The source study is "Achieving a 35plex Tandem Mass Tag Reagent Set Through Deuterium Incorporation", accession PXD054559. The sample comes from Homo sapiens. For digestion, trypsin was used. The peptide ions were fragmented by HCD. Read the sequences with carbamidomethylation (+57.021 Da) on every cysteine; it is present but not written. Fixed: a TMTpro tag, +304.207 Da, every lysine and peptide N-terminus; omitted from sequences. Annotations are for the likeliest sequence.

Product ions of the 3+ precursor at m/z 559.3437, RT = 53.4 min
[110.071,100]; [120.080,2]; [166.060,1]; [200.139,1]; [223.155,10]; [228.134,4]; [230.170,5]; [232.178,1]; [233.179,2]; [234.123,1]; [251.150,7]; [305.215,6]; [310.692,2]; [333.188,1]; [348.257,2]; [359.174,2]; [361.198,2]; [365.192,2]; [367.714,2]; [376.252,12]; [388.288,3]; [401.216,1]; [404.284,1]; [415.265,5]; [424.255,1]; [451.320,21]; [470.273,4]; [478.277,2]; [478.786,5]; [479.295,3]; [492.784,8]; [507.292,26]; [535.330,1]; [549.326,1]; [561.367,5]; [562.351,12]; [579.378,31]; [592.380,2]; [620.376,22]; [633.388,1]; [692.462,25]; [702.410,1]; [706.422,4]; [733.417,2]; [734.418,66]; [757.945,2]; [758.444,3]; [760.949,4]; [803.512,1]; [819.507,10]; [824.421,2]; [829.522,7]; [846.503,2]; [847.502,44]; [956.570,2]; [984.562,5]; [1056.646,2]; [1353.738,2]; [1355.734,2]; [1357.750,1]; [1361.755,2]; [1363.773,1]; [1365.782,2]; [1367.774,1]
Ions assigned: {"451.320": "y1", "579.378": "y2", "692.462": "y3", "829.522": "y4", "415.265": "y4^2", "1056.646": "y6", "376.252": "b1", "507.292": "b2", "620.376": "b3", "734.418": "b4", "847.502": "b5", "984.562": "b6", "492.784": "b6^2", "549.326": "b7^2", "561.367": "y2-H2O", "562.351": "y2-NH3", "348.257": "a1", "479.295": "a2", "592.380": "a3", "706.422": "a4", "819.507": "a5", "956.570": "a6", "200.139": "IN-CO internal", "223.155": "LH-CO internal", "228.134": "IN internal", "251.150": "LH internal", "359.174": "MIN internal", "365.192": "NLH internal", "478.277": "INLH internal", "110.071": "imm. H", "305.215": "tag ion"}
Candidate: AMINLHIQK 0.99
Theoretical neutral mass: 1675.0100 Da
Error: -0.5 ppm
Share of listed intensity explained: 87%
Cleavages seen: 8 of 8
Observed mass: 1675.009 Da
Residues the ladder does not order: none